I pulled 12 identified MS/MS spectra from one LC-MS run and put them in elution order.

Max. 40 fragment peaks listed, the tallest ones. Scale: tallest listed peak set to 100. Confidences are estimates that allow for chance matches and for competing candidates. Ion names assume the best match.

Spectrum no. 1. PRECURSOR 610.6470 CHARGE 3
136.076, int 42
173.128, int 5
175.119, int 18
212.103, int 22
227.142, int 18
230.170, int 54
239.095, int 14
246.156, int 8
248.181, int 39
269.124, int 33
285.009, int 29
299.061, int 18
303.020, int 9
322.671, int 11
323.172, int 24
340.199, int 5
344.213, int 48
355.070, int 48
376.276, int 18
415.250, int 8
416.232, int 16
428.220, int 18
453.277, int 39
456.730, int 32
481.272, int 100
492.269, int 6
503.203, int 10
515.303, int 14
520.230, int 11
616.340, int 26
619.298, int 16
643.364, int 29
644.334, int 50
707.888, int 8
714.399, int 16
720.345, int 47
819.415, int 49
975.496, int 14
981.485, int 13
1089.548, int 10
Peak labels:
175.119 y1 +R
246.156 y2 +A
520.230 y4 +NC(cam)
619.298 y5 +V
720.345 y6 +T
819.415 y7 +V
975.496 y9 +GV
1089.548 y10 +N
344.213 b1 +(tmt)-N
481.272 b2 +H
644.334 b3 +Y
322.671 b3^2
428.220 b5^2 +PN
456.730 b6^2 +G
503.203 y4-NH3
453.277 a2
616.340 a3
212.103 int. PN
269.124 int. PNG
136.076 Imm-Y
230.170 tag ion
First choice: (tmt)-NHYPNGVVTVNC(cam)AR
Confidence in the match: very high
Mods: a TMT 6/10/11-plex tag on the N-terminus and carbamidomethylation on C12
Elemental formula: C75[13C]4H125N24[15N]O23S
Explained intensity: 66%
Source protein: Periostin (POSTN, Q15063)
Position in protein: 197-210
Order taken from the database: N11-C12

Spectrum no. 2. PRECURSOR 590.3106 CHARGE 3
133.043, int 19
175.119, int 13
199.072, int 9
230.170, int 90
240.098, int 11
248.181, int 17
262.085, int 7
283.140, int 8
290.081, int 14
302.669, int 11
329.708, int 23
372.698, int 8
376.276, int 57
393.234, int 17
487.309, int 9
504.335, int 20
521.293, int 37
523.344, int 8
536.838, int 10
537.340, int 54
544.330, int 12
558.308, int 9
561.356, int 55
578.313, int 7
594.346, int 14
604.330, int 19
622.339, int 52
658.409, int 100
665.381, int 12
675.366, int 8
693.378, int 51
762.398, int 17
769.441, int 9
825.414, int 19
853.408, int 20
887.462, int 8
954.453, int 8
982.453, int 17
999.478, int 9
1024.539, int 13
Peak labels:
376.276 y1 +K(tmt)
504.335 y2 +Q
561.356 y3 +G
658.409 y4 +P
329.708 y4^2
393.234 b1 +(tmt)-Y
521.293 b2 +Q
622.339 b3 +T
693.378 b4 +A
853.408 b5 +C(cam)
982.453 b6 +E
487.309 y2-NH3
544.330 y3-NH3
769.441 y5-NH3
604.330 b3-H2O
675.366 b4-H2O
594.346 a3
665.381 a4
825.414 a5
954.453 a6
262.085 int. C(cam)E-CO
283.140 int. QPG
290.081 int. C(cam)E
133.043 Imm-C(cam)
230.170 tag ion
First choice: (tmt)-YQTAC(cam)EQPGQK(tmt) selected as M+1
Confidence in the match: very high
Mods: a TMT 6/10/11-plex tag on the N-terminus, carbamidomethylation on C5 and a TMT 6/10/11-plex tag on K11
Elemental formula: C70[13C]8H124N18[15N]2O24S
Explained intensity: 77%
Source protein: Extracellular sulfatase Sulf-1 (SULF1, Q8IWU6)
Position in protein: 450-460
Order taken from the database: none

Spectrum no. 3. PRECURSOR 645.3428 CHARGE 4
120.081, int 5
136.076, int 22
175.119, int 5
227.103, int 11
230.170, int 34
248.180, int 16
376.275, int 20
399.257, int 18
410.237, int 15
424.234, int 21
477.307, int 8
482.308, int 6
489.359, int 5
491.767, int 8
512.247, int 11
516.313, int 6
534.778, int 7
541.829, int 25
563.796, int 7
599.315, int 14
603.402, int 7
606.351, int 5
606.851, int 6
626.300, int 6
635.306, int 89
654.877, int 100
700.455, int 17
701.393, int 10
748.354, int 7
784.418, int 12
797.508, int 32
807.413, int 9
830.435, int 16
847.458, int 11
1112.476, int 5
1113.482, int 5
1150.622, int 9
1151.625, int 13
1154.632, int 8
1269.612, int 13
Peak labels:
376.275 y1 +K(tmt)
489.359 y2 +L
603.402 y3 +N
700.455 y4 +P
797.508 y5 +P
399.257 y5^2
477.307 y6^2 +R
541.829 y7^2 +E
606.351 y8^2 +E
654.877 y9^2 +P
784.418 y12^2 +GSD
847.458 b5
424.234 b5^2
1269.612 b9
635.306 b9^2
748.354 b11^2 +PE
516.313 b2-NH3
701.393 b4-NH3
830.435 b5-NH3
626.300 b9-H2O^2
227.103 int. PE
512.247 int. PEER
120.081 Imm-F
136.076 Imm-Y
230.170 tag ion
606.851 y8^2+i
First choice: (tmt)-RFQGEYGSDPEERPPNLK(tmt) selected as M+1
Confidence in the match: very high
Mods: a TMT 6/10/11-plex tag on the N-terminus and a TMT 6/10/11-plex tag on K18
Elemental formula: C108[13C]8H179N29[15N]2O35
Explained intensity: 80%
Source protein: U3 small nucleolar RNA-associated protein 25 homolog (UTP25, Q68CQ4)
Position in protein: 391-408
Order taken from the database: R1-E5, G7-D9

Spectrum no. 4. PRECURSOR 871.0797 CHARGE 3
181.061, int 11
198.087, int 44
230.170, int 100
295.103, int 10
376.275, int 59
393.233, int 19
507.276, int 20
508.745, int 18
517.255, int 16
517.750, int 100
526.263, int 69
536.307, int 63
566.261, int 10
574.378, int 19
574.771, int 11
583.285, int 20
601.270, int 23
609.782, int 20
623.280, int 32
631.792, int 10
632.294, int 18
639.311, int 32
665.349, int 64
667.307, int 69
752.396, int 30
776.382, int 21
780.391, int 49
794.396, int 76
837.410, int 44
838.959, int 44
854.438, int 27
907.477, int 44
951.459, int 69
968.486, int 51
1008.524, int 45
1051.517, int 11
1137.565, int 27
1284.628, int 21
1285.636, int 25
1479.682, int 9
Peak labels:
376.275 y1 +K(tmt)
536.307 y2 +C(cam)
665.349 y3 +E
794.396 y4 +E
907.477 y5 +L
1008.524 y6 +T
1137.565 y7 +E
1284.628 y8 +F
393.233 b1 +(tmt)-Y
507.276 b3 +GG
667.307 b4 +C(cam)
780.391 b5 +L
837.410 b6 +G
951.459 b7 +N
776.382 y4-H2O
639.311 a4
752.396 a5
230.170 tag ion
1285.636 y8+i
First choice: (tmt)-YGGC(cam)LGNM(ox)NNFETLEEC(cam)K(tmt) selected as M+1
Confidence in the match: high
Mods: a TMT 6/10/11-plex tag on the N-terminus, carbamidomethylation on C4, oxidation on M8, carbamidomethylation on C17 and a TMT 6/10/11-plex tag on K18
Elemental formula: C104[13C]8H174N26[15N]2O37S3
Explained intensity: 60%
Source protein: Tissue factor pathway inhibitor (TFPI, P10646)
Position in protein: 155-172
Order taken from the database: M8-N10

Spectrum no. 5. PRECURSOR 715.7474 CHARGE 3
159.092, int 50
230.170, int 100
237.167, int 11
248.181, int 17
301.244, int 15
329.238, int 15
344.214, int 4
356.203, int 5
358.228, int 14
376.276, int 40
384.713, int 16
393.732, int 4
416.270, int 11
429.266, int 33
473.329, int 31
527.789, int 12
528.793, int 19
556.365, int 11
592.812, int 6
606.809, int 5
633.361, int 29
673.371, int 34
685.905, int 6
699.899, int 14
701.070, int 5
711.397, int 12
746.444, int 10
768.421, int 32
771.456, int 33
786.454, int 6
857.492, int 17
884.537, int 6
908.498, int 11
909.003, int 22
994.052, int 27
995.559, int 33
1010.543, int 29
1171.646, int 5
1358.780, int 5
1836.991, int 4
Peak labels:
376.276 y1 +K(tmt)
633.361 y3 +PC(cam)
746.444 y4 +L
1358.780 y11
908.498 y16^2
329.238 b1 +(tmt)-V
416.270 b2 +S
673.371 b5 +AGE
786.454 b6 +I
857.492 b7 +A
699.899 b13^2
1171.646 y9-NH3
301.244 a1
230.170 tag ion
909.003 y16^2+i
First choice: (tmt)-VSAGEIAVTGAGRLPC(cam)K(tmt) selected as M+1
Confidence in the match: very high
Mods: a TMT 6/10/11-plex tag on the N-terminus, carbamidomethylation on C16 and a TMT 6/10/11-plex tag on K17
Elemental formula: C87[13C]8H164N24[15N]2O27S
Explained intensity: 44%
Source protein: Protein mono-ADP-ribosyltransferase PARP9 (PARP9, Q8IXQ6)
Position in protein: 175-191
Order taken from the database: A3-E5, V8-R13, P15-C16

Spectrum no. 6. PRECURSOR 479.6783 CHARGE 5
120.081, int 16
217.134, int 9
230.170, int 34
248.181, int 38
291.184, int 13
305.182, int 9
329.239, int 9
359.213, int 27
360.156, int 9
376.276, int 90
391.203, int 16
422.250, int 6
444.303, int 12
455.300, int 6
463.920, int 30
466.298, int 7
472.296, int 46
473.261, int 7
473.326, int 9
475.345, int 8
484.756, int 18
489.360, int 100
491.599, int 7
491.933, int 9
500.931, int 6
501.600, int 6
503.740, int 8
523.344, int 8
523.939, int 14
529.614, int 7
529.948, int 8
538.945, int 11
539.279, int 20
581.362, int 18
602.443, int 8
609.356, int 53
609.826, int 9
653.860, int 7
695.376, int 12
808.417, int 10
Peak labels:
376.276 y1 +K(tmt)
489.360 y2 +L
602.443 y3 +I
359.213 b1 +(tmt)-E
472.296 b2 +L
609.356 b3 +H
305.182 b3^2
484.756 b6^2 +PFD
609.826 b8^2 +LH
444.303 a2
581.362 a3
360.156 int. PFD
120.081 Imm-F
230.170 tag ion
First choice: (tmt)-ELHPFDLHAM(ox)QNIILK(tmt) selected as M+1
Confidence in the match: high
Mods: a TMT 6/10/11-plex tag on the N-terminus, oxidation on M10 and a TMT 6/10/11-plex tag on K16
Elemental formula: C104[13C]8H179N25[15N]2O28S
Explained intensity: 61%
Source protein: Nesprin-2 (SYNE2, Q8WXH0)
Position in protein: 1288-1303
Order taken from the database: P4-D6, L7-H8, A9-I13

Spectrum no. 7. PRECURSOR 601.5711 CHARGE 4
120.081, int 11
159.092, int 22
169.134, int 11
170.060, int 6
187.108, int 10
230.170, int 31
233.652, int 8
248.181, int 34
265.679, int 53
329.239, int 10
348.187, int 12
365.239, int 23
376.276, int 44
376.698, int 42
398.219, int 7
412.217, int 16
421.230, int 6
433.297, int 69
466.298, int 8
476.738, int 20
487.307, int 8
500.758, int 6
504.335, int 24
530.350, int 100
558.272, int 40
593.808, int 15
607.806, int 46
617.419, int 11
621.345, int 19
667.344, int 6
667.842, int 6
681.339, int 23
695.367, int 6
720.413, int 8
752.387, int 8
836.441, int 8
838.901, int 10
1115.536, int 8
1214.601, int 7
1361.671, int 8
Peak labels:
376.276 y1 +K(tmt)
433.297 y2 +G
530.350 y3 +P
265.679 y3^2
1115.536 b8
558.272 b8^2
1214.601 b9 +V
607.806 b9^2
1361.671 b10 +F
681.339 b10^2
838.901 b12^2 +WE
120.081 Imm-F
159.092 Imm-W
230.170 tag ion
First choice: (tmt)-DVTHSTMNVFWEPVPGK(tmt) selected as M+1
Confidence in the match: high
Mods: a TMT 6/10/11-plex tag on the N-terminus and a TMT 6/10/11-plex tag on K17
Elemental formula: C104[13C]8H170N24[15N]2O30S
Explained intensity: 58%
Source protein: Collagen alpha-1(XII) chain (COL12A1, Q99715)
Position in protein: 1576-1592
Order taken from the database: D1-N8, W11-E12, P13-V14

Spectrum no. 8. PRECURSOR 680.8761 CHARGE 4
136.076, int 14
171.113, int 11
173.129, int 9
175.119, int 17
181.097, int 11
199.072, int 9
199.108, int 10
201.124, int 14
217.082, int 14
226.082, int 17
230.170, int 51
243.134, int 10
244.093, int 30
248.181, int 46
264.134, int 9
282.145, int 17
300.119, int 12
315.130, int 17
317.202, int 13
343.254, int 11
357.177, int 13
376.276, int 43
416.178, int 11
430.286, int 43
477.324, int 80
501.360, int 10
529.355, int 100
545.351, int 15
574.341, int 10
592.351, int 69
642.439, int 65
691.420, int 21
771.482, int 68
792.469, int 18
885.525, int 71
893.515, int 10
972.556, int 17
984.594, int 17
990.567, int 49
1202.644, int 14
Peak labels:
376.276 y1 +K(tmt)
477.324 y2 +T
592.351 y3 +D
691.420 y4 +V
792.469 y5 +T
893.515 y6 +T
990.567 y7 +P
317.202 b1 +(tmt)-S
430.286 b2 +L
529.355 b3 +V
642.439 b4 +L
771.482 b5 +E
885.525 b6 +N
984.594 b7 +V
574.341 y3-H2O
972.556 y7-H2O
501.360 a3
171.113 int. PT-CO
173.129 int. VT-CO
181.097 int. PT-H2O
199.072 int. TD-H2O
199.108 int. PT
201.124 int. VT
217.082 int. TD
226.082 int. EN-H2O
243.134 int. LE
244.093 int. EN
315.130 int. AQD
357.177 int. LEN
416.178 int. DTAQ
230.170 tag ion
First choice: (tmt)-SLVLENVTDTAQDIPTTVDTK(tmt) selected as M+2
Confidence in the match: very high
Mods: a TMT 6/10/11-plex tag on the N-terminus and a TMT 6/10/11-plex tag on K21
Elemental formula: C112[13C]8H202N26[15N]2O42
Explained intensity: 86%
Source protein: Beta/gamma crystallin domain-containing protein 1 (CRYBG1, Q9Y4K1)
Position in protein: 825-845
Order taken from the database: T8-I14

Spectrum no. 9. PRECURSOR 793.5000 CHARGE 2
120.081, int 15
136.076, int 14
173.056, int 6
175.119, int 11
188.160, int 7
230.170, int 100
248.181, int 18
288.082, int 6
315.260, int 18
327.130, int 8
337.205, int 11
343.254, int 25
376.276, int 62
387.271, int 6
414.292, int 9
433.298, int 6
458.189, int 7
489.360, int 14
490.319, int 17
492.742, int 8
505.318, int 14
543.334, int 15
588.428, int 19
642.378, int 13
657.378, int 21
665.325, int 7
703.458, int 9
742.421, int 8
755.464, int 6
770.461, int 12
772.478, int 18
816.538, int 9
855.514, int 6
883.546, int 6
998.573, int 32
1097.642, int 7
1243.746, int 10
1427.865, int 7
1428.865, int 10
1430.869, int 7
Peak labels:
376.276 y1 +K(tmt)
489.360 y2 +I
588.428 y3 +V
703.458 y4 +D
816.538 y5 +L
1243.746 y9
343.254 b1 +(tmt)-I
414.292 b2 +A
543.334 b3 +E
657.378 b4 +N
770.461 b5 +L
883.546 b6 +L
998.573 b7 +D
1097.642 b8 +V
315.260 a1
230.170 tag ion
First choice: (tmt)-IAENLLDVIK(tmt)
Confidence in the match: very high
Mods: a TMT 6/10/11-plex tag on the N-terminus and a TMT 6/10/11-plex tag on K10
Elemental formula: C67[13C]8H130N14[15N]2O20
Explained intensity: 61%
Source protein: Protein ELYS (AHCTF1, Q8WYP5)
Position in protein: 1668-1677
Order taken from the database: none

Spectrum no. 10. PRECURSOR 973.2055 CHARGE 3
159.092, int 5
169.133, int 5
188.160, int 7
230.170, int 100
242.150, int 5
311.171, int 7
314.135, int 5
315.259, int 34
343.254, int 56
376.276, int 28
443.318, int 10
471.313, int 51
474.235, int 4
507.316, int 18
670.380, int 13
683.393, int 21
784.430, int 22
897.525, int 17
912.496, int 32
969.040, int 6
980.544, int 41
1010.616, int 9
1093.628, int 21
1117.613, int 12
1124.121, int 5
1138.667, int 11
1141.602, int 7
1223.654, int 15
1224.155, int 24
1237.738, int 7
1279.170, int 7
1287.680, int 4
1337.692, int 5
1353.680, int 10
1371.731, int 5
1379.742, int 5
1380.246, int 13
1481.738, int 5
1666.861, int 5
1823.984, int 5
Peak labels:
376.276 y1 +K(tmt)
507.316 y2 +M
670.380 y3 +Y
980.544 y6 +PVN
1093.628 y7 +I
1337.692 y9 +ED
1117.613 y16^2
1223.654 y18^2 +PD
1287.680 y19^2 +Q
343.254 b1 +(tmt)-I
471.313 b2 +Q
683.393 b4 +PD
897.525 b6 +TI
1010.616 b7 +I
1138.667 b8 +Q
1237.738 b9 +V
1823.984 b13
912.496 b13^2
969.040 b14^2 +I
1124.121 b17^2 +PVN
1279.170 y19-NH3^2
315.259 a1
443.318 a2
242.150 int. IQ
311.171 int. PVN
314.135 int. PDT
474.235 int. PVNY
159.092 Imm-W
230.170 tag ion
1224.155 y18^2+i
First choice: (tmt)-IQPDTIIQVWREDIPVNYMK(tmt) selected as M+1
Confidence in the match: very high
Mods: a TMT 6/10/11-plex tag on the N-terminus and a TMT 6/10/11-plex tag on K20
Elemental formula: C128[13C]8H216N30[15N]2O36S
Explained intensity: 88%
Source protein: Beta-hexosaminidase subunit alpha (HEXA, P06865)
Position in protein: 383-402
Order taken from the database: P3-D4, T5-I6, W10-R11, E12-D13, P15-N17

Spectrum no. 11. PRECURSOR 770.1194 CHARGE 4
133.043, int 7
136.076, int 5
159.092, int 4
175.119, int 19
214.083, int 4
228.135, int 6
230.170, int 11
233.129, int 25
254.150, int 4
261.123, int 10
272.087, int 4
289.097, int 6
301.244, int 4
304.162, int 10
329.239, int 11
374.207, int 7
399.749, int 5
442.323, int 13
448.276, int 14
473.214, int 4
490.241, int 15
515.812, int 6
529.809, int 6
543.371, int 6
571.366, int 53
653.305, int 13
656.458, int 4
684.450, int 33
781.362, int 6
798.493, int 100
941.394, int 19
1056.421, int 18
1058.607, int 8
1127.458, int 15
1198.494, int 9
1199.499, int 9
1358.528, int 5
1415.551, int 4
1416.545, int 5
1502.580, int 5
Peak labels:
175.119 y1 +R
304.162 y2 +E
490.241 y3 +W
653.305 y4 +Y
781.362 y5 +Q
941.394 y6 +C(cam)
1056.421 y7 +D
1127.458 y8 +A
1198.494 y9 +A
1358.528 y10 +C(cam)
1415.551 y11 +G
1502.580 y12 +S
329.239 b1 +(tmt)-V
442.323 b2 +I
571.366 b3 +E
684.450 b4 +I
798.493 b5 +N
1058.607 b7 +PY
473.214 y3-NH3
301.244 a1
543.371 a3
656.458 a4
228.135 int. IN
233.129 int. PY-CO
261.123 int. PY
289.097 int. C(cam)Q
374.207 int. PYL
133.043 Imm-C(cam)
136.076 Imm-Y
159.092 Imm-W
230.170 tag ion
1199.499 y9+i
1416.545 y11+i
First choice: (tmt)-VIEINPYLLGTMSGC(cam)AADC(cam)QYWER selected as M+2
Confidence in the match: very high
Mods: a TMT 6/10/11-plex tag on the N-terminus, carbamidomethylation on C15 and carbamidomethylation on C19
Elemental formula: C132[13C]4H208N33[15N]O41S3
Explained intensity: 92%
Source protein: Proteasome subunit beta type-8 (PSMB8, P28062)
Position in protein: 106-129
Order taken from the database: P6-Y7, L8-M12

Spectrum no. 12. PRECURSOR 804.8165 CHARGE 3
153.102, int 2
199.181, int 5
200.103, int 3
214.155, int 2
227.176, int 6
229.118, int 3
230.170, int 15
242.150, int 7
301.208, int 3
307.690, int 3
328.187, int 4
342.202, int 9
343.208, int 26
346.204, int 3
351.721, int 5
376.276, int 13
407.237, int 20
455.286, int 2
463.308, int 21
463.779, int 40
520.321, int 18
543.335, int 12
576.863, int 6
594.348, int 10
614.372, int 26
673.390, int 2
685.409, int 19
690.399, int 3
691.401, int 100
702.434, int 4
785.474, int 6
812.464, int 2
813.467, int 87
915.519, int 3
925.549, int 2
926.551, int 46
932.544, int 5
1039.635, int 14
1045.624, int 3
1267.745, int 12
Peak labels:
376.276 y1 +K(tmt)
463.308 y2 +S
594.348 y3 +M
691.401 y4 +P
346.204 y4^2
932.544 y6 +QL
1045.624 y7 +L
301.208 b1 +(tmt)-A
543.335 b3 +LE
614.372 b4 +A
685.409 b5 +A
813.467 b6 +Q
926.551 b7 +I
1039.635 b8 +I
1267.745 b10 +ID
673.390 y4-H2O
915.519 y6-NH3
785.474 a6
199.181 int. II-CO
200.103 int. AQ
214.155 int. QI-CO
227.176 int. II
229.118 int. ID
242.150 int. QI
328.187 int. IDV
342.202 int. IID
455.286 int. IIID
230.170 tag ion
First choice: (tmt)-ALEAAQIIIDVLQLPMSK(tmt) selected as M+1
Confidence in the match: very high
Mods: a TMT 6/10/11-plex tag on the N-terminus and a TMT 6/10/11-plex tag on K18
Elemental formula: C104[13C]8H193N23[15N]2O30S
Explained intensity: 77%
Source protein: Pseudouridine-5'-phosphatase (PUDP, Q08623)
Position in protein: 54-71
Order taken from the database: L2-E3, I9-D10, Q13-L14

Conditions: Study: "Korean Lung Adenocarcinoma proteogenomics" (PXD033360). Biological source: Homo sapiens. Experimental condition: material: lung tissue; clinical group: never-smoker lung adenocarcinoma without EGFR or ALK alteration; extract: tryptic peptides, high-pH reversed-phase fraction, global proteome; fraction: 10. Protease for the digest: trypsin. Mass spectrometer: Q Exactive. Fragmentation method: HCD.